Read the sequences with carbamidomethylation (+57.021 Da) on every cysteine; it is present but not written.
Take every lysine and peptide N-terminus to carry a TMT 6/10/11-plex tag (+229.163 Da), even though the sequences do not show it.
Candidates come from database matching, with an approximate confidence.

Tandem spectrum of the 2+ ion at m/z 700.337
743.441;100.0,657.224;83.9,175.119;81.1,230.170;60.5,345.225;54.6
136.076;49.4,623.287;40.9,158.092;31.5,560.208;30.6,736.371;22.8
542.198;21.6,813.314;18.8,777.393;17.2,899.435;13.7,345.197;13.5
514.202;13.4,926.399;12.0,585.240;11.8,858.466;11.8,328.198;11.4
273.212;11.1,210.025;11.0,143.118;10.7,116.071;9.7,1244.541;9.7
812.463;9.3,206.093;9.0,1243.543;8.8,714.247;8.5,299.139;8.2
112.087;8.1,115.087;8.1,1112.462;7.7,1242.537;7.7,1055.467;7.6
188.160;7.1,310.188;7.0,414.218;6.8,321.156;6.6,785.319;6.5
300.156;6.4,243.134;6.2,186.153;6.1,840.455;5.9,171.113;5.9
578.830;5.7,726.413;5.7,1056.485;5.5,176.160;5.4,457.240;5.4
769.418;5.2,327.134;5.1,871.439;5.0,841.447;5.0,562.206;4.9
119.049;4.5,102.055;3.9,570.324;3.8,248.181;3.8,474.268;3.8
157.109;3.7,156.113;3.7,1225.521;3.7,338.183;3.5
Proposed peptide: DYDLYYYR
Estimated probability: 0.90
PTMs: only the fixed ones
Elemental formula: C64[13C]4H91N12[15N]O19
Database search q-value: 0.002
Specificity: one end was not made by the enzyme
Order not fixed by the main ion series: Y2-D3
Fragment annotation:
112.087 immonium R-NH3
136.076 immonium Y
157.109 y(1)-H2O
158.092 y(1)-NH3
175.119 y(1)
230.170 whole tag
321.156 y(2)-NH3
338.183 y(2)
345.197 b(1)
623.287 b(3)
736.371 b(4)
777.393 y(5)
871.439 a(5)
899.435 b(5)

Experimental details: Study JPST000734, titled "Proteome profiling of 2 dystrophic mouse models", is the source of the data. The sample comes from Mus musculus. Conditions of this sample: strain: C57BL/6 background; material: tibialis anterior muscle; health: mixed: healthy and Duchenne muscular dystrophy models; time: 16 weeks of age; multiplexed genotypes: wild type, mdx, mdx52 (3 mice each); fraction: IEF fraction 23. Proteolysis: trypsin. Setup: Q Exactive, HCD.